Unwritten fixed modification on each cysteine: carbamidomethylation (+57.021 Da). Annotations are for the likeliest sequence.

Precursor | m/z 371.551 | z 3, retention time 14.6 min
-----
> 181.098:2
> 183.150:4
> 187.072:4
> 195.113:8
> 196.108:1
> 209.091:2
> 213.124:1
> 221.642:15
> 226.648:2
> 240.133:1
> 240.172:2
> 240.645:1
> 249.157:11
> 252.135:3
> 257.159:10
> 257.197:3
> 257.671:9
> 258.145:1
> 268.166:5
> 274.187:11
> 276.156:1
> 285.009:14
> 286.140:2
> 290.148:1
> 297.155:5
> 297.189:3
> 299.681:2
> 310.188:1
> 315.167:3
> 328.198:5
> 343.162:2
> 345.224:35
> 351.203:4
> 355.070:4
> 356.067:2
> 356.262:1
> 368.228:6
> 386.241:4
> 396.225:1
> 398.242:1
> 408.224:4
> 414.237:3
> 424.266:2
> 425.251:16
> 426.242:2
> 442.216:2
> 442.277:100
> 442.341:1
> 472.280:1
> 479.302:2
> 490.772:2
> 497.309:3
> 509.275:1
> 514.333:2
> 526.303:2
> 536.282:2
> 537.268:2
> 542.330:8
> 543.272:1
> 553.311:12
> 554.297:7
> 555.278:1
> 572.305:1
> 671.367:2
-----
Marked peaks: 274.187 = y2+ +VR | 345.224 = y3+ +A | 442.277 = y4+ +P | 221.642 = y4++ | 257.197 = b2+ +KK | 542.330 = b5+ +GEV | 671.367 = b6+ +E | 257.159 = y2-NH3+ | 328.198 = y3-NH3+ | 424.266 = y4-H2O+ | 553.311 = y5-H2O+ | 554.297 = y5-NH3+ | 240.172 = b2-NH3+ | 297.189 = b3-NH3+ | 425.251 = b4-H2O+ | 514.333 = a5+ | 187.072 = int GE | 268.166 = int PAV | 286.140 = int GEV | 297.155 = int KGE-H2O | 315.167 = int KGE | 414.237 = int KGEV
First choice: KKGEVEPAVR
Assignment confidence: fairly confident
PTMs: none; Formula: C48H85N15O15; Monoisotopic mass: 1111.6350 Da; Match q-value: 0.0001; Organism: Leishmania mexicana; Order not shown by the fragments: G3-V5, V9-R10

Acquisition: Sample: Leishmania mexicana MHOM/GT/2001/U1103. The sample: strain: MHOM/GT/2001/U1103 Cas9 T7; material: flagellar skeletons (axonemes) of promastigotes; genotype: parental (Cas9 T7); extract: detergent- and salt-insoluble flagellar skeleton fraction. Proteins were digested with trypsin. Recorded with HCD fragmentation (instrument: Q Exactive).